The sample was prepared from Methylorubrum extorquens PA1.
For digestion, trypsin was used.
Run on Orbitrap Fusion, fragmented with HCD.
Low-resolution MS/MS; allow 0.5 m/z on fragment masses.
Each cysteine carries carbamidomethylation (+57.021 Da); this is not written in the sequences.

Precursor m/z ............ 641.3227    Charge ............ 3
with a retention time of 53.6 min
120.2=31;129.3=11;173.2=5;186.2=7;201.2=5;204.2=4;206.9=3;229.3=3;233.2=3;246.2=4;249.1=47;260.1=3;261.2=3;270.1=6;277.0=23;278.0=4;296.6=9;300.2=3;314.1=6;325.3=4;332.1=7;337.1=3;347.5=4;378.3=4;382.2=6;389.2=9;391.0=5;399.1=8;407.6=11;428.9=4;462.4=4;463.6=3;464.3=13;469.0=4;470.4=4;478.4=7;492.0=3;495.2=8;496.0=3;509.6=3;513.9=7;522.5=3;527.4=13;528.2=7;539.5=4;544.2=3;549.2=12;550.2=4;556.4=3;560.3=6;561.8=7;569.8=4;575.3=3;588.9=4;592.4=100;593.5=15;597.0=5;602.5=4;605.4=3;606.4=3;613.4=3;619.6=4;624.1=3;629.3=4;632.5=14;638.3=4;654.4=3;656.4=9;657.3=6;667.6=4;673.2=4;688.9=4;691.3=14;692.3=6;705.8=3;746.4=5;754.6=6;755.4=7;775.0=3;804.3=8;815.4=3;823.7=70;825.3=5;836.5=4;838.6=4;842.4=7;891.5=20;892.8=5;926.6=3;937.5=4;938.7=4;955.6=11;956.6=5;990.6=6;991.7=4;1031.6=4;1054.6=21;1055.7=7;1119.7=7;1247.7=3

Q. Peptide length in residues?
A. A total of 17 residues.

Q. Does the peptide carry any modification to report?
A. No, none to report.

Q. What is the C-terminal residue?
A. Lysine, written K.

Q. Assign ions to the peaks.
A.
y2 +GK 204.2
y3 +Q 332.1
y4 +Y 495.2
y5 +P 592.4
y5^2 296.6
y6 +V 691.3
y7 +L 804.3
y8 +S 891.5
y9 +V 990.6
y11 +KE 1247.7
y12^2 +E 688.9
y13^2 +D 746.4
y15^2 +PG 823.7
y15^3 549.2
b2 +FE 277.0
a2 249.1
Imm-F 120.2
y5 isotope 593.5
y6 isotope 692.3
y9 isotope 991.7

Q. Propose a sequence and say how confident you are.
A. FEPGDEKEVSLVPYQGK
Est. probability: 99%
Alternatives: none